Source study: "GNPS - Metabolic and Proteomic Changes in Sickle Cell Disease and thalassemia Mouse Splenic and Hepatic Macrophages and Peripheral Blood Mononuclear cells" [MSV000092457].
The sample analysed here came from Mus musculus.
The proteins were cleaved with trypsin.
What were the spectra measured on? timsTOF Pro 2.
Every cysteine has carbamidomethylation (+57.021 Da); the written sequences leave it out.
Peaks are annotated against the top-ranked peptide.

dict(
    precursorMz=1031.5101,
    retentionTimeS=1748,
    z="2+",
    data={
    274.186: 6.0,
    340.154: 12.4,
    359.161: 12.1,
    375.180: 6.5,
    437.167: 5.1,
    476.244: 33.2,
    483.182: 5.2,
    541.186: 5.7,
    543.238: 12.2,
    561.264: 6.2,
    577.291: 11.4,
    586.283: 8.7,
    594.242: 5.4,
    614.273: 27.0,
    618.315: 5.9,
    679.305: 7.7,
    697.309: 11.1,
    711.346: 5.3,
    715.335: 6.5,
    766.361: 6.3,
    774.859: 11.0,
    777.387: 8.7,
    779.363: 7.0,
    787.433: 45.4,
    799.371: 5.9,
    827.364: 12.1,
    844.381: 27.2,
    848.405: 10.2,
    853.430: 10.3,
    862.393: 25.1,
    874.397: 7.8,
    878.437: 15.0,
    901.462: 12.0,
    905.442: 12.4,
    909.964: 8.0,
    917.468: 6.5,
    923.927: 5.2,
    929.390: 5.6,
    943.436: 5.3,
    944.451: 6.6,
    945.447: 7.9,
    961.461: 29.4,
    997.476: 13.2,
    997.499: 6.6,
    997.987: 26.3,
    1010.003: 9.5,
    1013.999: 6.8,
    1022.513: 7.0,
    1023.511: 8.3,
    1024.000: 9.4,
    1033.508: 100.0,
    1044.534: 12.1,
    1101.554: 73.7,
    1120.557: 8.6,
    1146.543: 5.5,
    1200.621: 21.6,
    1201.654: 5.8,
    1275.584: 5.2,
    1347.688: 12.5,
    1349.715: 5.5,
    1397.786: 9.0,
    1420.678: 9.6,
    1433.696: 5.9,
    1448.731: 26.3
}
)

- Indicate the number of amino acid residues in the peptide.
  19 amino acid residues.

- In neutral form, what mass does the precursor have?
  Computed: 2061.006 Da. Method: (m/z − 1.00728) × 2.

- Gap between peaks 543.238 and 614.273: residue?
  Delta = 71.035; match: alanine (A) (residue mass 71.037).

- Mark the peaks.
  274.186 y2 +VR | 476.244 y4 +SD | 577.291 y5 +T | 787.433 y7 +PL | 1044.534 y9 +QE | 1101.554 y10 +G | 1200.621 y11 +V | 1347.688 y12 +F | 1448.731 y13 +T | 543.238 b5 | 614.273 b6 +A | 715.335 b7 +T | 862.393 b8 +F | 961.461 b9 +V | 1146.543 b11 +GQ | 1275.584 b12 +E | 340.154 b3-H2O | 697.309 b7-H2O | 844.381 b8-H2O | 943.436 b9-H2O | 944.451 b9-NH3 | 586.283 a6 | 1022.513 precursor-H2O²⁺ | 945.447 b9-NH3 iso1

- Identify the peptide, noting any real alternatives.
  - EDLQGATFVGQEPLTSDVR [high]

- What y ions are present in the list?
  y2, y4, y5, y7, y9, y10, y11, y12 and y13.